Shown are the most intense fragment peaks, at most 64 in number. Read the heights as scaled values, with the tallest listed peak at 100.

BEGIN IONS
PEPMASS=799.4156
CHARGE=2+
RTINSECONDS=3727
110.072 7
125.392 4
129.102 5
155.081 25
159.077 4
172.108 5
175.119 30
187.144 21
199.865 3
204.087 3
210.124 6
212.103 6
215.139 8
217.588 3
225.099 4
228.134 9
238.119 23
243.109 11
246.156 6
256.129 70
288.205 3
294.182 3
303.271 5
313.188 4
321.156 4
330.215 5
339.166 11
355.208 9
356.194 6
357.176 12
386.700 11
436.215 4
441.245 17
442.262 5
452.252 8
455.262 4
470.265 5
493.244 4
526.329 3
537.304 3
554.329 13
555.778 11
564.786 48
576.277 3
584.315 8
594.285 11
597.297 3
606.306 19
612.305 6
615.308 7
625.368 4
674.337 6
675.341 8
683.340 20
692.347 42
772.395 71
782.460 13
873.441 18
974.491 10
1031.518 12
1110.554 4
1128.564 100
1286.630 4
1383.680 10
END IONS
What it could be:
#1 TLPGTPGTTPPAASSSR, confident
Modified residues: none | Calculated mass: 1596.8107 Da | Mass error: +3.7 ppm | Matched intensity: 74% | Measured neutral mass: 1596.817 Da | Stretches of unproven order: T1-L2, P11-A13
Identified fragments:
internal PG: 155.081
internal GT: 159.077
y1: 175.119
a2: 187.144
b2: 215.139
internal PGT-H2O: 238.119
internal PGT: 256.129
b3-H2O: 294.182
internal TPGT: 357.176
y8^2: 386.700
y4: 436.215
a5: 442.262
b5-H2O: 452.252
b5: 470.265
y12-H2O^2: 555.778
y12^2: 564.786
y13-H2O^2: 606.306
y13^2: 615.308
y7: 675.341
y15-H2O^2: 683.340
y15^2: 692.347
y8: 772.395
y9: 873.441
y10: 974.491
y11: 1031.518
y12-H2O: 1110.554
y12: 1128.564
y14: 1286.630
y15: 1383.680

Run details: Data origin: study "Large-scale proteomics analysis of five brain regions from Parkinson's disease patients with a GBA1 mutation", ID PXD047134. Species sampled: Homo sapiens. Sample conditions: material: brain tissue; clinical group: idiopathic Parkinson's disease. Digestion of the proteins employed trypsin. Mass spectrometer: Q Exactive HF. Fragmentation method: HCD.